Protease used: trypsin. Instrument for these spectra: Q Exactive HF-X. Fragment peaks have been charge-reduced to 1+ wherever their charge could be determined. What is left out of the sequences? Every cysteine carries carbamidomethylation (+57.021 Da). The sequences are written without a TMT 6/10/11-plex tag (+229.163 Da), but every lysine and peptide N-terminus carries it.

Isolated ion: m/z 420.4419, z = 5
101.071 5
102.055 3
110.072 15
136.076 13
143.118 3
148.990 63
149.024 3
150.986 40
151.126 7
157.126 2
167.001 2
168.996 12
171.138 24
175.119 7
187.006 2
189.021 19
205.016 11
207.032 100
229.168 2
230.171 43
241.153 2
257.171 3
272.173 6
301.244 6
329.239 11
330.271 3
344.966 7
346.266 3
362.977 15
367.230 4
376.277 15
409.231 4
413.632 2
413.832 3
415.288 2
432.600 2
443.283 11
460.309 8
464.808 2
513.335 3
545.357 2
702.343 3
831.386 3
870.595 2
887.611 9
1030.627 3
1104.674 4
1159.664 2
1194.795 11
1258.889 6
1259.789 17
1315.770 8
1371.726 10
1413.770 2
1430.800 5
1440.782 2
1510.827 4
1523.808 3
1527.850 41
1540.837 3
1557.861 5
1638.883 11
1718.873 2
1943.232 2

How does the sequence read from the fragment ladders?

With m/z 420.4419 and charge 5+, the precursor has a neutral mass of 2097.173 Da.

Start at 19.018 (water plus a proton) and follow the y series from the C-terminus:
y1 376.277: +357.259 = K(+229.16)
y2 513.335: +137.058 = H
y3 870.595: +357.260 = K(+229.16)
y4 1030.627: +160.032 = C(+57.02)
y5 1159.664: +129.037 = E
y6 1315.770: +156.106 = R
y7 1430.800: +115.030 = D
y8 1527.850: +97.050 = P
The whole peptide (MH+) lies 570.33 above the last y ion, matching a gap, not read here

b series from the N-terminal end, starting value H+ (1.007):
b1 329.239: +328.232 = V with the terminal +229.16
b2 443.283: +114.044 = N

Across the two ladders, b 443.283 to the complement of y 1527.850: 128.05 = Q

The matching sequence is VNQPDRECKHK, which has a calculated mass of 2097.172 Da.

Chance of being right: 99%
Identified fragments: 101.07: Q immonium, 102.06: E immonium, 110.07: H immonium, 230.17: intact tag, 257.17: y2++, 301.24: a1, 329.24: b1, 376.28: y1, 415.29: a2, 443.28: b2, 513.34: y2, 870.60: y3, 1030.63: y4, 1159.66: y5, 1315.77: y6, 1413.77: y7-NH3, 1430.80: y7, 1510.83: y8-NH3, 1527.85: y8, 1638.88: y9-NH3